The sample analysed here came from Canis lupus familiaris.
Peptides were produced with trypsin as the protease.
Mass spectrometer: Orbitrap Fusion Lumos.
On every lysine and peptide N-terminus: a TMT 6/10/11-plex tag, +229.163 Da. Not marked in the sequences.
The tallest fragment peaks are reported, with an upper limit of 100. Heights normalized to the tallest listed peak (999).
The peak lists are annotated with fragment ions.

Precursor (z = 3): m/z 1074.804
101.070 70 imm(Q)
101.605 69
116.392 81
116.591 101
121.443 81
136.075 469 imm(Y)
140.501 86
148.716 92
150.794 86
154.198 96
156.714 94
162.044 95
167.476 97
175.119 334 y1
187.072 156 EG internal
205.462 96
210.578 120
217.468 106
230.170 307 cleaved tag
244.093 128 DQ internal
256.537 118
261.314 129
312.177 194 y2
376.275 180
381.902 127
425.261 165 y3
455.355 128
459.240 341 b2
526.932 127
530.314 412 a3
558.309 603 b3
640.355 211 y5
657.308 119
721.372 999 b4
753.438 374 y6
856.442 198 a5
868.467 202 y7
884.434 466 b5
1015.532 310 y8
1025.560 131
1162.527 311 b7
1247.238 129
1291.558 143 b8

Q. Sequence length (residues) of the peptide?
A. Residues: 25.

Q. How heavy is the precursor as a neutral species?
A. Subtract 1.00728 from the m/z and multiply the result by 3: 3221.390 Da.

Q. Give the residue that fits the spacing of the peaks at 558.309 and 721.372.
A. Observed difference: 163.063. Matching residue: tyrosine (Y). Residue mass: 163.063.

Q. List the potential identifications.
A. DNVYYYDEEGGGEEDQDFDLSQLHR, 0.99

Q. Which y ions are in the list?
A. y1, y2, y3, y5, y6, y7 and y8.

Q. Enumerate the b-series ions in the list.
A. b2, b3, b4, b5, b7 and b8.

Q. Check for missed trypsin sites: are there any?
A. Missed sites: 0.

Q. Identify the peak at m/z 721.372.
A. The ion b4 accounts for m/z 721.372: the first 4 residues (DNVY), charge 1+.